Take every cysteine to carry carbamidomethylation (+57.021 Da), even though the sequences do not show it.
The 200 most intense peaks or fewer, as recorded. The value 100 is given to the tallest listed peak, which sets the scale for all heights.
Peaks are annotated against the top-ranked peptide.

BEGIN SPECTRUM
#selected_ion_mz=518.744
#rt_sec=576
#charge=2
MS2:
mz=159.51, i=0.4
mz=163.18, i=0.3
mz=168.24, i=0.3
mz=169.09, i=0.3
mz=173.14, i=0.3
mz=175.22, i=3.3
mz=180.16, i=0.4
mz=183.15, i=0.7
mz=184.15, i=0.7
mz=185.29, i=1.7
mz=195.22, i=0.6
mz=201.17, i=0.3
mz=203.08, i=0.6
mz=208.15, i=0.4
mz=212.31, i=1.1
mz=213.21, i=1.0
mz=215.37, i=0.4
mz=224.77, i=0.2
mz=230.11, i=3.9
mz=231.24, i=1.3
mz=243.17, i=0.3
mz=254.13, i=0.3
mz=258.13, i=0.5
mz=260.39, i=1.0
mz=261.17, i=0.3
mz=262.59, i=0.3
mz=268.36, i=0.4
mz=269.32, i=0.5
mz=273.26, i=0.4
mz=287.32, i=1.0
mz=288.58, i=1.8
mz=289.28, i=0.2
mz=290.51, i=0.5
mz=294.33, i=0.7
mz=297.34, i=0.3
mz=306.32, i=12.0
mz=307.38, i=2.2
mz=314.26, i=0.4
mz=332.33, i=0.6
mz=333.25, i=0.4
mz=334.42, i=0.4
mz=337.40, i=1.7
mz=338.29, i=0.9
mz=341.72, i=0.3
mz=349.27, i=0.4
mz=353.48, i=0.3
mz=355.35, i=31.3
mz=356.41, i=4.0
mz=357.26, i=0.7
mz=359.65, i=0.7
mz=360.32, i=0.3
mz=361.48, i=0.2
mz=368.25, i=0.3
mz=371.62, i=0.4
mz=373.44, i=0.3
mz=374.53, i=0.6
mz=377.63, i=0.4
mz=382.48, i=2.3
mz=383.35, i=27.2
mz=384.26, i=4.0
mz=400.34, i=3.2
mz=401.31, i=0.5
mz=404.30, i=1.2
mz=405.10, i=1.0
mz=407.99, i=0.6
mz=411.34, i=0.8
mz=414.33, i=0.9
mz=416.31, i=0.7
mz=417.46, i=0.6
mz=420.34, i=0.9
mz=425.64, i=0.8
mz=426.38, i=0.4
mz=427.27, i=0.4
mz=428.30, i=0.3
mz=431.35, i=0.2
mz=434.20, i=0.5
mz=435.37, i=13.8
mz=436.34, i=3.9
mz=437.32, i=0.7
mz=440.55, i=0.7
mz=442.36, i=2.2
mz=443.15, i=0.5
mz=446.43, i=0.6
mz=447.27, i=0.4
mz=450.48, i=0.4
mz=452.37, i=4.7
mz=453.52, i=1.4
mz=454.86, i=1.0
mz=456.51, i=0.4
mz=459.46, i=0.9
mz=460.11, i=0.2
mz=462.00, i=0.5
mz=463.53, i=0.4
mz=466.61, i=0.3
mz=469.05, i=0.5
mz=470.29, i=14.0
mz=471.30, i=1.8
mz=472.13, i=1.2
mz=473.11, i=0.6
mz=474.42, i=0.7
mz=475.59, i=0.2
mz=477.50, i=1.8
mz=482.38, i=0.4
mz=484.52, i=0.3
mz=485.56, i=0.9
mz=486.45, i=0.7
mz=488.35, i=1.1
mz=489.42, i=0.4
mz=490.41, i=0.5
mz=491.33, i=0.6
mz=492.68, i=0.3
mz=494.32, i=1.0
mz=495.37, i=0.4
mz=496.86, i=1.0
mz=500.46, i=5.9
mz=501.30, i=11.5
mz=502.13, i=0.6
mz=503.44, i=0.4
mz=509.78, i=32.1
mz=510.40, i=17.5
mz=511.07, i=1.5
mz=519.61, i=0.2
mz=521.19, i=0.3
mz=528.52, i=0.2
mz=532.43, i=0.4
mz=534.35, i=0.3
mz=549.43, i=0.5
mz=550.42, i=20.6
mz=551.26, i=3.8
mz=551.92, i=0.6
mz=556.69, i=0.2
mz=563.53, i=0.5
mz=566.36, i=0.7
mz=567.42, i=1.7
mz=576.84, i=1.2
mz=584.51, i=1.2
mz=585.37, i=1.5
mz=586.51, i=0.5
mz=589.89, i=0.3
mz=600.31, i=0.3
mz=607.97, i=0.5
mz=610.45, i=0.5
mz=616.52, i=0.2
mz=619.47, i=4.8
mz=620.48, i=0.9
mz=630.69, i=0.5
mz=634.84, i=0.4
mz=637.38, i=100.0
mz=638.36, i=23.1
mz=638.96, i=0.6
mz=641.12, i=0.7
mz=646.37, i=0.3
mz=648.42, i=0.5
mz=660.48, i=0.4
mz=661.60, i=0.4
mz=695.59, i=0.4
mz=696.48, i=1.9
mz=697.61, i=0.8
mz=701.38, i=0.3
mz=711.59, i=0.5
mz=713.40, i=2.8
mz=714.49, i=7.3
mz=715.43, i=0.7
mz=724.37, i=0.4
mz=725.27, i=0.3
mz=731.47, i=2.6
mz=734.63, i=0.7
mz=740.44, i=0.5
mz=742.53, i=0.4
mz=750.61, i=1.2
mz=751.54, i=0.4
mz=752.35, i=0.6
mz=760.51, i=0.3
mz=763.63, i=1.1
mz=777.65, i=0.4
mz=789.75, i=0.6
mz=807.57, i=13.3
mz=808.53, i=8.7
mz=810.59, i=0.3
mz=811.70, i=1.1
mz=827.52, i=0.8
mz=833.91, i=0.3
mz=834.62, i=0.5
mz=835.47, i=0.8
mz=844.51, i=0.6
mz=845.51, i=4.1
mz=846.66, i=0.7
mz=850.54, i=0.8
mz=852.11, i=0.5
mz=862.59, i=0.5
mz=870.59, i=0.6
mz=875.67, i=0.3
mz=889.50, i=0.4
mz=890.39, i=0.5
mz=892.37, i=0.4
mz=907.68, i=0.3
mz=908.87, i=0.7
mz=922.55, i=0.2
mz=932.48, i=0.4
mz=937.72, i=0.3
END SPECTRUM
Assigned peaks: y1+ at 175.22; y2+ at 306.32; y3+ at 435.37; y4+ at 550.42; y5+ at 637.38; y7+ at 807.57; b2+ at 230.11; b4+ at 400.34; b7+ at 731.47; y5-H2O+ at 619.47; b4-H2O+ at 382.48; b4-NH3+ at 383.35; b5-NH3+ at 470.29; b7-H2O+ at 713.40; b7-NH3+ at 714.49; b8-NH3+ at 845.51; precursor-H2O++ at 509.78; b4-NH3+ 13C at 384.26; b4+ 13C at 401.31; y3+ 13C at 436.34; b5-NH3+ 13C at 471.30; y4+ 13C at 551.26; y5-H2O+ 13C at 620.48; y5+ 13C at 638.36; b7-NH3+ 13C at 715.43; y7+ 13C at 808.53; b8-NH3+ 13C at 846.66
Peptide call: QTGLSDEMR
Assignment confidence: near certain, 99%
Modifications: none
Theoretical neutral mass: 1035.4655 Da
Intensity explained: 64%
Order not fixed by the main ion series: Q1-T2, G3-L4

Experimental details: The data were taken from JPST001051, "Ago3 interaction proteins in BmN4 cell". Sample species: Bombyx mori. The sample: strain: BmN4; material: cell lysate; extract: anti-Ago3 immunoprecipitate. Digestion protease: trypsin. For these measurements the instrument was LTQ Orbitrap Velos and fragmentation was done by CID. MS2 resolution: low (0.5 m/z tolerance).